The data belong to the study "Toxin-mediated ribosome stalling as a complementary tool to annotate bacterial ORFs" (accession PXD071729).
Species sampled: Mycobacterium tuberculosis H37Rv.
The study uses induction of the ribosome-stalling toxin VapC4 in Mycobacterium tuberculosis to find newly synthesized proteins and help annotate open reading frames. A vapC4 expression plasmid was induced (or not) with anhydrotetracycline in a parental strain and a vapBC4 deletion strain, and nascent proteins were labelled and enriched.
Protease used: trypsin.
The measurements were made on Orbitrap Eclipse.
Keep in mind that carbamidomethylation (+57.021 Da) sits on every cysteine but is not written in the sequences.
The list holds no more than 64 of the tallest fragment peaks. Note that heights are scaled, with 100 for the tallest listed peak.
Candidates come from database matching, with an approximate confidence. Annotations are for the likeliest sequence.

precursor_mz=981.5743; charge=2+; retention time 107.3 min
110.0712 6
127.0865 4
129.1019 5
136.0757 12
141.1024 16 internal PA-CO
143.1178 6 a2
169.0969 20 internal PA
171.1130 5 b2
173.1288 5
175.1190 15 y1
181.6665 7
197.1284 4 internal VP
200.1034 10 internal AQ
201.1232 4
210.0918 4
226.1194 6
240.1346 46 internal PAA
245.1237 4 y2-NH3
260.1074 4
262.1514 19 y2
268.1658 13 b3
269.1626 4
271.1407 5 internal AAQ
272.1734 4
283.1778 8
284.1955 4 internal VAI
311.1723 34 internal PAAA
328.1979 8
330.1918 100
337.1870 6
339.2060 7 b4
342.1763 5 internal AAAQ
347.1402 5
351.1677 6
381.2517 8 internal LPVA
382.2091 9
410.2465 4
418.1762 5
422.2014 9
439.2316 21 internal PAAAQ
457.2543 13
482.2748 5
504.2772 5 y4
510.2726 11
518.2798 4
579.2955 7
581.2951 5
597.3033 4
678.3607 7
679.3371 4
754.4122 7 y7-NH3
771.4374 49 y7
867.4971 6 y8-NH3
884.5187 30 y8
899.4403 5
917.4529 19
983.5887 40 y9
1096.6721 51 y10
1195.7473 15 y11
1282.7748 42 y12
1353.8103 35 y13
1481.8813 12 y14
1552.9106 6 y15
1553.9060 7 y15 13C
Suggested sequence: AVPAAAQASVLVLPVAIESR
Match confidence: confident
Modified residues: none
Elemental formula: C88H152N24O26
Mass error: +1.6 ppm
Intensity explained: 64%
Bonds covered: 15 of 19
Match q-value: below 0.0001
Source protein: Probable acyl-CoA dehydrogenase FadE6 (fadE6, P95228)
Organism: Mycobacterium tuberculosis
Residues whose order the peaks leave open: A1-V2, P14-A16, I17-E18